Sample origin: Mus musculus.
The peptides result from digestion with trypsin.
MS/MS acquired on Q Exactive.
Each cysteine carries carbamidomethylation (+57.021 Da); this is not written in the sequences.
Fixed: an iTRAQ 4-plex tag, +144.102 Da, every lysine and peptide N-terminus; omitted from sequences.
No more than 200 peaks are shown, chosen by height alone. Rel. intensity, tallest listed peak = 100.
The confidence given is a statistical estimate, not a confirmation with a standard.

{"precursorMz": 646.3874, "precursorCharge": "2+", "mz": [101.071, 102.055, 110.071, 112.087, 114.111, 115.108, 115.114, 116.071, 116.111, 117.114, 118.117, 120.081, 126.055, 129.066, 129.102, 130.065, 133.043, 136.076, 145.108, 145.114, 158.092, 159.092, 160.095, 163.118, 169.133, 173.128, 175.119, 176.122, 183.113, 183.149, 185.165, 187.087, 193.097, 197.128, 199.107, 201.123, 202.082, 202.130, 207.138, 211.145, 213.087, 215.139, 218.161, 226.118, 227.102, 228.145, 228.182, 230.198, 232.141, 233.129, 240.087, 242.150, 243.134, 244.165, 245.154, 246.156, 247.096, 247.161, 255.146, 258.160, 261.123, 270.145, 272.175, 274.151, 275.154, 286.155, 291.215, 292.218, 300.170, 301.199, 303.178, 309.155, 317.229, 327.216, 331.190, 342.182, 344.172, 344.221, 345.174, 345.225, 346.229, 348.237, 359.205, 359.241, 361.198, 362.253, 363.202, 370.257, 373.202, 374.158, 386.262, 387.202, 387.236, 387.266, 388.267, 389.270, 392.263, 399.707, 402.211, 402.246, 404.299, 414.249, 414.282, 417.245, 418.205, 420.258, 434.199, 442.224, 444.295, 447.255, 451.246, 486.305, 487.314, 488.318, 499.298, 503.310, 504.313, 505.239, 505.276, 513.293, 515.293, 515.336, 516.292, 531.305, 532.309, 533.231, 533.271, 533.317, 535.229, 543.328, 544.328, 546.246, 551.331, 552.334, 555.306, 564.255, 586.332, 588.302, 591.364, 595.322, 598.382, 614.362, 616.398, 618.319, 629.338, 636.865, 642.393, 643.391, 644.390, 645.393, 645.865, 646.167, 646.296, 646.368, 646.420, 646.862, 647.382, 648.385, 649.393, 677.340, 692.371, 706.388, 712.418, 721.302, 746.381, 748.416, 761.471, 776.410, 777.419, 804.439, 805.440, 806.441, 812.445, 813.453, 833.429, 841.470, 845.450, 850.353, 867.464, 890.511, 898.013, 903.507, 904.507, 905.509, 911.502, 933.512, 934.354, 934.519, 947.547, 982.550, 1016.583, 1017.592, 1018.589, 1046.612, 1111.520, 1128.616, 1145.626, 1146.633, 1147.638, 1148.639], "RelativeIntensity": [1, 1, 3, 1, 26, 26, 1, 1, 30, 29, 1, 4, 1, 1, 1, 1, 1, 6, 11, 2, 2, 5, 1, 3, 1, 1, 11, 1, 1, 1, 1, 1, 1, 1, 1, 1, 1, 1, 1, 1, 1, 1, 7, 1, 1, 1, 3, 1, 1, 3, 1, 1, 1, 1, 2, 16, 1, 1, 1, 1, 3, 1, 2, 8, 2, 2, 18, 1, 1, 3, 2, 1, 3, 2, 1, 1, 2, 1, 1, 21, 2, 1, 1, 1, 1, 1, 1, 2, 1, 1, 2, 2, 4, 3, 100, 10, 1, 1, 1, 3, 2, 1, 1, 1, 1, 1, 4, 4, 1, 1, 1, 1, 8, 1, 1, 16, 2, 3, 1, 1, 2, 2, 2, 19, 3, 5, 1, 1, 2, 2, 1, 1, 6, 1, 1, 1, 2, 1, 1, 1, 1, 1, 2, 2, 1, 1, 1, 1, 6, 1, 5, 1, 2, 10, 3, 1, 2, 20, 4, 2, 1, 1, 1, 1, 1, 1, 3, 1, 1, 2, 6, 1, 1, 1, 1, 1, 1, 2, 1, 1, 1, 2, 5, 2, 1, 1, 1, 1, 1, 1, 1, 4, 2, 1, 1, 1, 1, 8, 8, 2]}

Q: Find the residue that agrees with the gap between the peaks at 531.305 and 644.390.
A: The distance between the peaks is 113.085, which fits the residue mass of leucine or isoleucine (L/I), 113.084.

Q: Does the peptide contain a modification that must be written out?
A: None.

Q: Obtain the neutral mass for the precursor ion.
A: Multiplying (m/z − 1.00728) by 2 gives a neutral mass of 1290.760 Da.

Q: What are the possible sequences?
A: TVWIPYPK, probability 0.99

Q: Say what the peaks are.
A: reporter 114.111; reporter 115.108; reporter 115.114; reporter 116.111; reporter 117.114; reporter iso1 118.117; imm Y 136.076; cleaved tag 145.108; imm W 159.092; imm W iso1 160.095; int IP-CO 183.149; int IP 211.145; a1 218.161; int PY-CO 233.129; b1 246.156; b1 iso1 247.161; int VW-CO 258.160; int PY 261.123; int WI-CO 272.175; int VW 286.155; y1 291.215; y1 iso1 292.218; int WI 300.170; a2 317.229; b2-H2O 327.216; b2 345.225; b2 iso1 346.229; y2-H2O 370.257; y2 388.267; y2 iso1 389.270; a3 503.310; a3 iso1 504.313; b3-H2O 513.293; y7-NH3²⁺ 515.293; b3 531.305; b3 iso1 532.309; y3-H2O 533.317; y3 551.331; y3 iso1 552.334; a4 616.398; b4 644.390; b4 iso1 645.393; y4 648.385; y4 iso1 649.393; y5 761.471; b6 904.507; b6 iso1 905.509; y6 947.547; y7 1046.612

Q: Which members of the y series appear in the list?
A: y1, y2, y3, y4, y5, y6 and y7.

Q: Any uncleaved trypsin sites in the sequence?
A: No, none.

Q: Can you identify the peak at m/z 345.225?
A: Peak at m/z 345.225, assigned b2: the first 2 residues (TV), charge 1+.

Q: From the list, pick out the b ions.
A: b1, b2, b3, b4 and b6.